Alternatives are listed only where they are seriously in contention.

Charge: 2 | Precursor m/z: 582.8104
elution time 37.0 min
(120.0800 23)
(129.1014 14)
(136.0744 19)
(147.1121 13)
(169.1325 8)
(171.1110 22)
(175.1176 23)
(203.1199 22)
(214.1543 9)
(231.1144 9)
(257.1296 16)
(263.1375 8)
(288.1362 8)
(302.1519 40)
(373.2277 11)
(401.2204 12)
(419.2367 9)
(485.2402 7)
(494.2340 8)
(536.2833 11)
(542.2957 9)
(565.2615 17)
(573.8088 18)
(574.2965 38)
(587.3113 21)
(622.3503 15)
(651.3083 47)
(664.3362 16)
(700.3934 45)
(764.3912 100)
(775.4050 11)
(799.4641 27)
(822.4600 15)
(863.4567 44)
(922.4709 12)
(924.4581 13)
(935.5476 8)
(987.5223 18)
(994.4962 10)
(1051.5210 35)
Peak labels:
175.12: y1
536.28: y4
651.31: y5
764.39: y6
863.46: y7
994.50: y8
1051.52: y9
171.11: b2
302.15: b3
401.22: b4
587.31: y5-CH4SO
700.39: y6-CH4SO
799.46: y7-CH4SO
987.52: y9-CH4SO
573.81: precursor-H2O++
574.30: precursor-NH3++
203.12: internal MV-CO
231.11: internal MV
288.14: internal GMV
Interpretation: LGMVLDM[Oxidation]TLR, probability 99%
Modifications: oxidation on M7; Theoretical neutral mass: 1163.6043 Da; Mass error: +1.7 ppm; Explained intensity: 68%; Cleavages seen: 7 of 9; Order not shown by the fragments: M7-L9

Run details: Cleavage enzyme: trypsin. Which instrument and fragmentation? Orbitrap Exploris 480 and HCD.